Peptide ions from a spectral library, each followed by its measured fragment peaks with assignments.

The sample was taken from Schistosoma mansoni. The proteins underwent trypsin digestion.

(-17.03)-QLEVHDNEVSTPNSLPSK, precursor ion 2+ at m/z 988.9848
138.054	4	?
147.113	17	y1
153.902	1	?
157.098	2	internal PS-CO
166.037	1	?
170.612	2	?
175.119	3	?
185.092	6	internal PS
197.129	2	a2
204.087	2	?
209.140	2	?
212.104	6	internal PN
216.135	3	y2-H2O
220.657	1	?
223.426	1	?
225.124	2	b2
234.145	13	y2
253.094	3	internal HD
281.125	9	internal PNS-H2O
299.135	6	internal PNS
303.527	2	?
313.188	6	y3-H2O
318.067	2	?
331.198	100	y3
354.167	3	b3
384.224	3	?
396.594	10	?
396.625	2	?
401.580	2	?
411.667	2	?
412.220	2	internal PNSL
429.586	2	?
444.283	7	y4
444.795	2	?
489.863	2	?
531.314	2	y5
562.299	6	a5
564.280	2	?
590.294	13	b5
666.958	2	?
705.323	19	b6
742.409	25	y7
791.367	2	a7
819.368	16	b7
920.410	5	a8
930.493	16	y9
948.408	34	b8
994.415	3	?
1002.461	3	?
1019.481	3	a9
1029.557	3	y10
1030.450	5	b9-NH3
1047.474	35	b9
1081.445	3	?
1116.498	13	b10-H2O
1134.495	4	b10
1194.540	11	?
1199.527	19	?
1217.544	32	b11-H2O
1235.556	10	b11
1272.646	11	y12
1387.668	9	y13
1446.646	5	b13
1515.662	10	b14-H2O
1524.720	6	y14
1533.675	6	b14
1586.498	25	?
1628.743	10	b15-H2O
1646.754	9	b15
1788.097	4	?
1979.868	4	?
Assignment confidence: near certain, 99%

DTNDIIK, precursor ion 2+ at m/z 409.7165
60.045	5	?
69.071	2	?
70.029	4	?
70.066	35	?
72.082	15	?
74.061	11	immonium T
80.646	2	?
80.648	2	?
80.651	2	?
80.655	3	?
84.045	4	?
84.081	18	immonium K-NH3
86.097	100	immonium L/I
87.056	10	immonium N
88.040	32	a1
102.055	4	?
110.072	4	?
111.056	2	?
112.087	2	?
120.081	4	?
125.071	3	?
126.055	4	?
129.066	4	?
129.102	17	y1-H2O
130.086	19	y1-NH3
133.043	5	?
136.076	6	?
141.102	7	?
144.066	31	?
147.113	28	y1
153.066	3	?
169.097	2	?
171.077	5	?
173.128	2	?
175.119	12	?
184.072	1	?
185.056	1	?
185.165	3	?
187.144	1	?
189.087	30	a2
199.048	4	?
199.071	3	b2-H2O
201.123	2	internal DI-CO
202.082	1	internal ND-CO
215.139	13	?
217.082	7	b2
226.082	1	?
229.118	1	internal DI
230.077	10	internal ND
237.123	1	?
238.404	1	?
242.187	4	y2-H2O
243.134	3	?
249.161	1	?
254.162	6	?
256.145	2	?
260.197	17	y2
263.889	1	?
271.177	1	?
284.139	1	?
288.204	2	?
288.341	1	?
313.115	1	b3-H2O
315.167	3	?
317.175	2	?
326.136	2	?
331.125	2	b3
335.150	6	?
341.194	4	?
343.161	21	internal NDI
373.281	5	y3
374.166	2	?
387.273	1	?
388.941	1	?
403.371	1	?
428.144	5	b4-H2O
428.227	4	?
437.984	1	?
438.108	2	?
446.152	2	b4
446.183	1	?
450.724	1	?
456.249	2	internal NDII
464.191	10	?
488.307	10	y4
496.206	5	?
514.273	2	?
542.270	10	?
575.352	26	?
585.327	5	y5-NH3
602.351	23	y5
611.289	2	?
650.272	15	?
656.954	2	?
704.393	9	?
719.506	2	?
827.888	2	?
Assignment confidence: near certain, 99%

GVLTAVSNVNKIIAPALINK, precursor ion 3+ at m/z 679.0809
141.101	9	internal AP-CO
142.123	3	?
145.097	8	internal TA-CO
147.113	14	y1
152.107	3	?
157.097	32	b2
157.134	3	?
169.097	19	internal AP
171.113	4	internal AV
173.092	10	internal TA
187.144	11	internal LT-CO
197.128	13	internal LT-H2O
197.165	3	?
199.180	8	?
202.082	10	internal SN
209.092	4	?
214.119	4	internal NV
215.139	20	internal LT
225.160	9	?
226.119	21	?
228.134	3	internal IN
233.129	9	?
240.134	8	internal APA
243.146	18	y2-H2O
244.129	15	y2-NH3
261.156	48	y2
268.165	14	?
270.182	13	b3
282.181	30	internal IAP
285.228	6	?
301.151	10	internal VSN
311.171	10	?
325.224	7	?
353.218	24	b4-H2O
356.229	3	y3-H2O
357.212	3	y3-NH3
367.270	7	?
371.228	14	b4
373.154	3	?
374.240	28	y3
392.990	6	?
395.266	16	internal IIAP
424.255	11	b5-H2O
438.307	7	?
442.266	4	b5
466.303	12	?
469.312	3	y4-H2O
473.246	24	?
487.323	14	y4
523.325	3	b6-H2O
526.261	3	?
540.351	3	?
541.337	3	b6
543.290	4	?
558.362	5	y5
572.307	3	?
579.387	4	?
627.252	10	?
636.312	3	?
638.384	4	y6-NH3
655.414	100	y6
726.450	68	y7
733.363	67	?
740.336	3	?
755.442	8	?
769.456	3	?
823.470	4	b9-H2O
824.459	7	b9-NH3
826.481	8	?
839.536	54	y8
841.484	2	b9
842.533	14	?
862.403	9	?
892.398	5	?
910.404	12	?
911.433	3	?
927.526	16	?
928.415	9	?
939.561	5	?
941.074	3	?
952.620	30	y9
1010.596	6	?
1040.604	14	?
1042.448	3	?
1080.712	7	y10
1083.609	3	b11
1111.648	9	?
1153.692	3	?
1194.756	19	y11
1196.698	20	b12
1302.566	4	?
1309.787	3	b13
1392.829	3	?
1494.896	3	y14
1505.917	3	?
1571.952	23	?
1572.191	3	?
1668.833	3	?
1990.322	3	?
1997.260	4	?
Assignment confidence: near certain, 99%